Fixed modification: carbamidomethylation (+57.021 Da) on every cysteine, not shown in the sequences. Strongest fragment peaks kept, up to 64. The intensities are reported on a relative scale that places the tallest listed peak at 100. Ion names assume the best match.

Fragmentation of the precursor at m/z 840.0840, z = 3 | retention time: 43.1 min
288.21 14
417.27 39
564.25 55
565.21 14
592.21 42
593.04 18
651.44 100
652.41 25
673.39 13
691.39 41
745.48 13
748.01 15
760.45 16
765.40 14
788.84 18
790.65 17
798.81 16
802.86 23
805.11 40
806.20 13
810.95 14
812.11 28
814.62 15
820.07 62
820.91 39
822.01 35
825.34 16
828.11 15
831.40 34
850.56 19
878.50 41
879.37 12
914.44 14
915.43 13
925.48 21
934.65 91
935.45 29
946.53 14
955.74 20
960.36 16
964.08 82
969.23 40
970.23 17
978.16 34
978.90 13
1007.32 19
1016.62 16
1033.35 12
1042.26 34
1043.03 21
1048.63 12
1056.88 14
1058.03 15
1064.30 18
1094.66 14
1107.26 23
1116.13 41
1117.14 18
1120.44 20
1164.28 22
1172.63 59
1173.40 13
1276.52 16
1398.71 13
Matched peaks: 288.21 -> y2; 417.27 -> y3; 564.25 -> y4; 651.44 -> y5; 878.50 -> y7; 1007.32 -> y8; 1120.44 -> y9; 914.44 -> y15²⁺; 964.08 -> y16²⁺; 1064.30 -> y18²⁺; 592.21 -> b5; 691.39 -> b6; 1398.71 -> b12; 934.65 -> b16²⁺; 978.16 -> b17²⁺; 1116.13 -> b19²⁺; 1172.63 -> b20²⁺; 673.39 -> b6-H2O; 960.36 -> b9-H2O; 812.11 -> b14-H2O²⁺; 925.48 -> b16-H2O²⁺; 969.23 -> b17-H2O²⁺; 1107.26 -> b19-H2O²⁺; 565.21 -> y4 M+1; 593.04 -> b5 M+1; 652.41 -> y5 M+1; 879.37 -> y7 M+1
Sequences that fit:
1. VYETVVESAYQELENLSFEIR	99%
Modified residues: none | Chemical formula: C113H172N26O39 | Share of listed intensity explained: 56% | Backbone bonds with an ion: 11 of 20 | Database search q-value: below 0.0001 | Organism: Eubacterium limosum | Measured neutral mass: 2517.230 Da | Order taken from the database: V1-E3, T4-V5, E7-E12, N15-L16

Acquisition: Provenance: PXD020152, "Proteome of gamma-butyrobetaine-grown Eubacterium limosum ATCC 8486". Organism of origin: Eubacterium limosum. Cells lysed (RIPA, urea/thiourea), TCA precipitated, reduced, alkylated, trypsin digested; online 2D LC (high-pH C18 in 8 fractions, then low-pH C18) on Orbitrap Fusion, data-dependent MS/MS. Experimental condition: strain: ATCC 8486; genome: CP019962.1; material: cells; treatment: gamma-butyrobetaine as growth substrate; dose: 50 mM; medium: defined anaerobic low salt medium. Peptides were generated by digestion with trypsin. MS instrument: Orbitrap Fusion. MS2 resolution: low (0.5 m/z tolerance).